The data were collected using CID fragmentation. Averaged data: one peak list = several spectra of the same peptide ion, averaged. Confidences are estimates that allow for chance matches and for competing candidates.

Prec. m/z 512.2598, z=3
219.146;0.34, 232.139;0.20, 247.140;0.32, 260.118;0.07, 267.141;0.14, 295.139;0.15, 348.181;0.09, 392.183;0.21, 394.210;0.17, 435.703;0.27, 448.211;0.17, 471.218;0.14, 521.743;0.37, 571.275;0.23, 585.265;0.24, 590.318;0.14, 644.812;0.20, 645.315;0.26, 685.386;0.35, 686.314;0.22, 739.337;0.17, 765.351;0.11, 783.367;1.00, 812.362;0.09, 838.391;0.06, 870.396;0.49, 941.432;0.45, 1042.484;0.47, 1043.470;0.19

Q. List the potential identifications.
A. VFFVTASPTHTDGR (confidence 0.99)

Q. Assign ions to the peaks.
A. 232.14 is y2; 448.21 is y4; 585.27 is y5; 686.31 is y6; 783.37 is y7; 392.18 is y7^2; 870.40 is y8; 435.70 is y8^2; 941.43 is y9; 471.22 is y9^2; 1042.48 is y10; 521.74 is y10^2; 571.28 is y11^2; 644.81 is y12^2; 247.14 is b2; 394.21 is b3; 765.35 is y7-H2O; 219.15 is a2; 260.12 is internal-TAS; 267.14 is internal-FF-CO; 295.14 is internal-FF; 645.32 is y12^2+i; 1043.47 is y10+i

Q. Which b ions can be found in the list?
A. b2 and b3.